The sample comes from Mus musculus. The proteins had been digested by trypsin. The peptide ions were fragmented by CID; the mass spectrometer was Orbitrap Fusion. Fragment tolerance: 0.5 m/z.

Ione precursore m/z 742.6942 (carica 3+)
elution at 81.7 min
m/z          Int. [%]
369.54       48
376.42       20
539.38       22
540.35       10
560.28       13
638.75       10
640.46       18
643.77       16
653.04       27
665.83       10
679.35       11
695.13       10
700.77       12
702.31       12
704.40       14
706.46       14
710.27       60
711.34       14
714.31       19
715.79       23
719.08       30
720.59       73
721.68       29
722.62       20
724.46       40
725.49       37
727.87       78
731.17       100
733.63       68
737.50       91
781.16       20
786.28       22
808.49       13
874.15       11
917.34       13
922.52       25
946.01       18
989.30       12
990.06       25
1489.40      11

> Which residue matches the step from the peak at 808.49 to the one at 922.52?
The spacing comes out at 114.03. That corresponds to asparagine (N), residue mass 114.04.

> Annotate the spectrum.
376.42: y(1) +K[TMT6plex]
539.38: y(2) +Y
640.46: y(3) +T
737.50: y(4) +P
369.54: y(4) 2+
808.49: y(5) +A
922.52: y(6) +N
665.83: y(10) 2+
781.16: y(12) 2+ +TE
874.15: y(13) 2+ +W
946.01: y(15) 2+ +GS
653.04: b(12) 2+
710.27: b(13) 2+ +N
643.77: b(12)-H2O 2+
700.77: b(13)-H2O 2+
540.35: y(2) M+1

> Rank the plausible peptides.
M[Oxidation]TSGSWTETHAVNAPTYK[TMT6plex]
Chance of being right: 99%